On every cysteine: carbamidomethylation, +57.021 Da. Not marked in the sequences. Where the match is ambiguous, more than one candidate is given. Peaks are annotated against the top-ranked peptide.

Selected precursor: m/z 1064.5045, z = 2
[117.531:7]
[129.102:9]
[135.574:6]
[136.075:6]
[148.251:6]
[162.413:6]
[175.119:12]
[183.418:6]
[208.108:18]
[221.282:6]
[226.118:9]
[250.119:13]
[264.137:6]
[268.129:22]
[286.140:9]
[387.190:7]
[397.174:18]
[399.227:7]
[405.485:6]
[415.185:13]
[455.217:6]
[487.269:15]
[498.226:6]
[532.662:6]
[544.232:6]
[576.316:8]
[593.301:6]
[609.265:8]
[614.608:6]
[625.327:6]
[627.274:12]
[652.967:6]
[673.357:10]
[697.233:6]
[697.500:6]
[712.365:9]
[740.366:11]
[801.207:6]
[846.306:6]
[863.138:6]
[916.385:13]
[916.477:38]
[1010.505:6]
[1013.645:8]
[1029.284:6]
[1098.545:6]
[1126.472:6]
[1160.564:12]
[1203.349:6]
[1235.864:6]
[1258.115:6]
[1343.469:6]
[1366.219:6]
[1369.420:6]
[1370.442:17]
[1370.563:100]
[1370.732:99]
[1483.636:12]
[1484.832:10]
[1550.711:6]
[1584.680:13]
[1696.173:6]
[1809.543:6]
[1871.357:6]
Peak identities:
175.119 → y1+
487.269 → y5+
673.357 → y6+
286.140 → b2+
415.185 → b3+
544.232 → b4+
268.129 → b2-H2O+
397.174 → b3-H2O+
627.274 → b5-H2O+
740.366 → b6-H2O+
387.190 → a3+
Putative IDs:
* [+42.0106]-DKEETLPLEDGWWGPGTR [0.90]
PTMs: acetylation on the N-terminus; Formula: C95H138N24O32; Calculated mass: 2126.9909 Da; Intensity explained: 18%; Backbone bonds with an ion: 6 of 17; Taxon: Homo sapiens; Measured neutral mass: 2126.994 Da; Order not shown by the fragments: D1-K2, T5-W12, G14-T17

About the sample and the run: Sample from Homo sapiens. Experimental condition: clinical group: histologically normal; time: adult; material: adrenal gland; extract: SDS-PAGE gel protein fractionation; method: gel fractionation, LTQ Orbitrap Elite; fraction: 15. Cleavage enzyme: trypsin. Fragmented by HCD.